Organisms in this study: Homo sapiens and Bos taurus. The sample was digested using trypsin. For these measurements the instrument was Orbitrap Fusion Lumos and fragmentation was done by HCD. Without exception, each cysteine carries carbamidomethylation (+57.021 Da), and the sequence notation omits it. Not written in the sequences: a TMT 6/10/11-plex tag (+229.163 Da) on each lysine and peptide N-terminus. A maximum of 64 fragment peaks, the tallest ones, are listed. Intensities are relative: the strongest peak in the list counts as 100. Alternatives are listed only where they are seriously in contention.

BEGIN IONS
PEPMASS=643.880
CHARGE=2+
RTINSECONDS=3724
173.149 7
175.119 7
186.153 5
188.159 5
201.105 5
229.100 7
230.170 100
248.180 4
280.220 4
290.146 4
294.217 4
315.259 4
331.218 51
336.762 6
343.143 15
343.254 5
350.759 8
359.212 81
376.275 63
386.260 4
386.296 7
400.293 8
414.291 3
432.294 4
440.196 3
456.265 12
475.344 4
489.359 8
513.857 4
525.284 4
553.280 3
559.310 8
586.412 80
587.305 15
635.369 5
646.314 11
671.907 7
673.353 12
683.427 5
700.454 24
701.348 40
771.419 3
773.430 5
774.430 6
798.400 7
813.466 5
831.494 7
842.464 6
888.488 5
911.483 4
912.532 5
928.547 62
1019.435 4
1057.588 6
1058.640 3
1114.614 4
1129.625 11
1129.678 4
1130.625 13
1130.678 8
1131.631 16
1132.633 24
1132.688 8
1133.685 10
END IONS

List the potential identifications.
EPMNPIK (0.99)

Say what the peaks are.
intact tag 230.170, b1 359.212, y3 586.412, y1 376.275, y6 928.547, a1 331.218, b4 701.348, y4 700.454, int(PMN) 343.143, b3 587.305, b2 456.265, a4 673.353, a3 559.310, y2 489.359, y5 831.494, int(PM) 229.100, b5 798.400, precursor-NH3^2 635.369, int(PM-CO) 201.105, y4-NH3 683.427, b6 911.483, int(PMNP) 440.196, int(PMNPI) 553.280

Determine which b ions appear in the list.
b1, b2, b3, b4, b5 and b6.

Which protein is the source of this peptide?
Inorganic pyrophosphatase 2, mitochondrial (PPA2, Q9H2U2, Homo sapiens), residues 112 to 118.

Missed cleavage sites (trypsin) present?
No.

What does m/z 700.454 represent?
That's y4 at m/z 700.454, in other words the last 4 residues (NPIK), charge 1+.